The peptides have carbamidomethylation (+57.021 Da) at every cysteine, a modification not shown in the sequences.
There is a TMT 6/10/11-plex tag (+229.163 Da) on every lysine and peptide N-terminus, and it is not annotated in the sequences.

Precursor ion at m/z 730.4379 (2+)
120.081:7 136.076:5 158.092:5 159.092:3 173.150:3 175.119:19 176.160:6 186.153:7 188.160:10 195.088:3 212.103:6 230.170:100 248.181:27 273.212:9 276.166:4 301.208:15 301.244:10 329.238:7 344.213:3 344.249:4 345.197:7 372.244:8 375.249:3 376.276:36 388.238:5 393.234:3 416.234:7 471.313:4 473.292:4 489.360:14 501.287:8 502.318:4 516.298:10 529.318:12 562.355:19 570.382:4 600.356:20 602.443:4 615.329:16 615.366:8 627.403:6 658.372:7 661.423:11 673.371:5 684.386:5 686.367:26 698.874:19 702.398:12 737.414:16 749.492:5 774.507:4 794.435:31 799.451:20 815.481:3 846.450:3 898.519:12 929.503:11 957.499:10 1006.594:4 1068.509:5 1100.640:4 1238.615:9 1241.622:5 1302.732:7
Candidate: AAENAIVWK (99%)
PTMs: only the fixed ones; Formula: C62[13C]8H112N14[15N]2O17; Share of listed intensity explained: 44%; Bonds covered: 8 of 8; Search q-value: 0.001; Residues the ladder does not order: none
Peak identities:
y1: 376.276
y2: 562.355
y3: 661.423
y4: 774.507
b1: 301.208
b2: 372.244
b3: 501.287
b4: 615.329
b5: 686.367
b6: 799.451
b7: 898.519
a1: 273.212
a2: 344.249
a3: 473.292
a5: 658.372
immonium W: 159.092
intact tag: 230.170

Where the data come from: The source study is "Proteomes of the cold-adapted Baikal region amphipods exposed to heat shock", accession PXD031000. Whole animals (pooled for small species); reduction with TCEP, alkylation with IAA, trypsin digestion and TMT 10-plex labelling on SP3 beads; nano-UPLC C18 150-min gradient, chip-based ESI, Q Exactive HCD. Sample conditions: organism: Eulimnogammarus cyaneus; material: whole body; mixed conditions: heat shock (24.6 °C, 24 h), control 6 °C before and after exposition, pooled reference. Digestion protease: trypsin. Instrument = Q Exactive. The software merged each recognised isotope cluster into one peak at charge 1.